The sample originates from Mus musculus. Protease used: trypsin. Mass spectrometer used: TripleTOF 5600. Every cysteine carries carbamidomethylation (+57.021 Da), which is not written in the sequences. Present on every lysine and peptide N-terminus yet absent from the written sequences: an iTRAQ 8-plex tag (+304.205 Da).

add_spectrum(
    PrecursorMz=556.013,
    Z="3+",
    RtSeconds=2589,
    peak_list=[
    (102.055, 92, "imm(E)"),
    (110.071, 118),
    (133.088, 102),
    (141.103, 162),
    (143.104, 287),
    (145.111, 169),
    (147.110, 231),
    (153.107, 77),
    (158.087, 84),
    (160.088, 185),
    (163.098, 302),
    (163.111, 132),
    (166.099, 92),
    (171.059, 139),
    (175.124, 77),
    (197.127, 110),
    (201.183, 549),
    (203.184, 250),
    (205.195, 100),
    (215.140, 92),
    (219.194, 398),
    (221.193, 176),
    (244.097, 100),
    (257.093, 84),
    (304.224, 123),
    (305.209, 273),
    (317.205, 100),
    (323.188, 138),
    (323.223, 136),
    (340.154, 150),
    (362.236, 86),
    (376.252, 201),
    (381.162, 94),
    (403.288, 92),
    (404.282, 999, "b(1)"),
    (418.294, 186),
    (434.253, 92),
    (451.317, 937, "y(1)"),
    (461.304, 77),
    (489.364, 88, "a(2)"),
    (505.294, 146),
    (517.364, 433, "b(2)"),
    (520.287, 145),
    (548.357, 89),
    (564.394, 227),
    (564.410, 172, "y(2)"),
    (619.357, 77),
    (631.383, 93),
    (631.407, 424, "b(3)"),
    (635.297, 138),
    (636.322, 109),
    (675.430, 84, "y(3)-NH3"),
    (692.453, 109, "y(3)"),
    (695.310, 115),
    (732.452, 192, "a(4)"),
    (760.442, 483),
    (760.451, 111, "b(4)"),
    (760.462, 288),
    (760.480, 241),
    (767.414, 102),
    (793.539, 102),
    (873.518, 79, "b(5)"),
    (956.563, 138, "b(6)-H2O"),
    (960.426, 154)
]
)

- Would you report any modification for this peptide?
  The answer is no.

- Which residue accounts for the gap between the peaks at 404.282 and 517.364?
  Gap: 113.082 | Match: leucine or isoleucine (L/I) | Residue mass: 113.084

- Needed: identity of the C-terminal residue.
  Lysine (K).

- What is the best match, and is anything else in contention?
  {"VLNELTQLK": "99%"}

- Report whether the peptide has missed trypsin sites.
  No, none.

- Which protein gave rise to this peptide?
  Ankycorbin (Rai14, Q9EP71), residues 708 to 716.

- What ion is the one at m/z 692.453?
  The peak at m/z 692.453 belongs to y(3), i.e. the last 3 residues (QLK), charge 1+.

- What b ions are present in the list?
  b1, b2, b3, b4 and b5.